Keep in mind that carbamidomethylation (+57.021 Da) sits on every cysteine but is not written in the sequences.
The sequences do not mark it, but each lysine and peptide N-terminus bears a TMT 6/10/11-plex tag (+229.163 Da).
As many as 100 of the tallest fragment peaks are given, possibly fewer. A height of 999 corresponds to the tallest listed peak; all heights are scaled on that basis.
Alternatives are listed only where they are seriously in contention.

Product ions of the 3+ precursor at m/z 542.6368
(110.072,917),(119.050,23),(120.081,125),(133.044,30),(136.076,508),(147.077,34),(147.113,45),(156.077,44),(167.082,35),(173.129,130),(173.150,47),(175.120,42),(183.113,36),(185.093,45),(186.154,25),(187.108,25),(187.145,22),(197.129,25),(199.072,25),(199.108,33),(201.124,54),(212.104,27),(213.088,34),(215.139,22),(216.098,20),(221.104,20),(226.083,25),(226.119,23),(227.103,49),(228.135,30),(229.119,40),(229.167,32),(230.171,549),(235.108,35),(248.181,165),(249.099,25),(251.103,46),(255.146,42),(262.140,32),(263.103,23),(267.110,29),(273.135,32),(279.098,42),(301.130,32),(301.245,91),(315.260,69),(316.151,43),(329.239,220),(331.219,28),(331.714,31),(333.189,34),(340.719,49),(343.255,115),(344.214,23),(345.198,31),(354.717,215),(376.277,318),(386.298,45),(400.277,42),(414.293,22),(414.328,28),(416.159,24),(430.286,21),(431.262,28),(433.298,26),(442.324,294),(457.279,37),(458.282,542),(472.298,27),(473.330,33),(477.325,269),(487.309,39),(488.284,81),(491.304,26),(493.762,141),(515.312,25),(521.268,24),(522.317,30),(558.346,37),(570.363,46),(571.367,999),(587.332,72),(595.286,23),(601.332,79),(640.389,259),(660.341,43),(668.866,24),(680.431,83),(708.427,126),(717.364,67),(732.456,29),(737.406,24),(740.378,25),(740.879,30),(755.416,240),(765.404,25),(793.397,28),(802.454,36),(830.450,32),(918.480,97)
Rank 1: VLEHYN[+0.9840]YTK [firm, 99%]
PTMs: deamidation on N6; Formula: C70[13C]8H118N14[15N]2O21; Matched intensity: 61%; Cleavages seen: 8 of 8; Source protein: Sphingosine 1-phosphate receptor 2 (S1pr2, P52592); Protein positions: 14-22; Organism: Mus musculus; Precursor neutral mass: 1624.889 Da; Order taken from the database: none
Matched peaks: 110.072 -> immonium H | 136.076 -> immonium Y | 230.171 -> intact tag | 249.099 -> internal-EH-H2O | 251.103 -> internal-YN[+0.9840]-CO | 267.110 -> internal-EH | 273.135 -> internal-HY-CO | 279.098 -> internal-YN[+0.9840] | 301.130 -> internal-HY | 301.245 -> a1 | 329.239 -> b1 | 354.717 -> b4^2+ | 376.277 -> y1 | 414.328 -> a2 | 416.159 -> internal-HYN[+0.9840] | 442.324 -> b2 | 477.325 -> y2 | 493.762 -> b6^2+ | 571.367 -> b3 | 640.389 -> y3 | 680.431 -> a4 | 708.427 -> b4 | 737.406 -> y4-H2O | 755.416 -> y4 | 918.480 -> y5

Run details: The sample was prepared from Mus musculus. Sample conditions: strain: C57BL/6J; material: pancreatic islets.